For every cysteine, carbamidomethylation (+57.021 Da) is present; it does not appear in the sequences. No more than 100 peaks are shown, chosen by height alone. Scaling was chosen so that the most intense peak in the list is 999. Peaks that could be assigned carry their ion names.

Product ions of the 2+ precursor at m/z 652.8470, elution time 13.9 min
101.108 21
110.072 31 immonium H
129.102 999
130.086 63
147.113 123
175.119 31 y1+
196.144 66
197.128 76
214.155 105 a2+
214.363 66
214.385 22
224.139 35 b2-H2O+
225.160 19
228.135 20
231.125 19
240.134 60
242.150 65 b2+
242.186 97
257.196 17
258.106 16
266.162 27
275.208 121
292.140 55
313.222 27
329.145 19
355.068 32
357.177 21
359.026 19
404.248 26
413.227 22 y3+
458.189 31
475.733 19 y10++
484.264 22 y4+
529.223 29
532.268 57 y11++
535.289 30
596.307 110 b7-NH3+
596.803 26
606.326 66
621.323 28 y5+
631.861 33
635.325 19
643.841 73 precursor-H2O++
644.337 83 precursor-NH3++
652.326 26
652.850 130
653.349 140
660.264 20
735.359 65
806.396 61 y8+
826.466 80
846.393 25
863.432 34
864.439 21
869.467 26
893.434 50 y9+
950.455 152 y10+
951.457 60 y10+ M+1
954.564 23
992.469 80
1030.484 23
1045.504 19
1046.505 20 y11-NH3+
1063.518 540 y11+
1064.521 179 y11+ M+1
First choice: QLLGSGGAHAHTR, probability 0.99
PTMs: none; Precursor error: +3.8 ppm; Backbone bonds with an ion: 8 of 12; From protein: Uncharacterized protein (DPMN_186676, A0A9D4I6R0); Protein's organism: Dreissena polymorpha; Observed mass: 1303.679 Da; Order taken from the database: Q1-L2, G6-A8, H11-T12

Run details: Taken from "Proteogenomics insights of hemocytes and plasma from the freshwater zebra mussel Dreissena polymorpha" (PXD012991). Sampled organism(s): Dreissena polymorpha. Digestion enzyme: trypsin. Spectra were acquired on Q Exactive.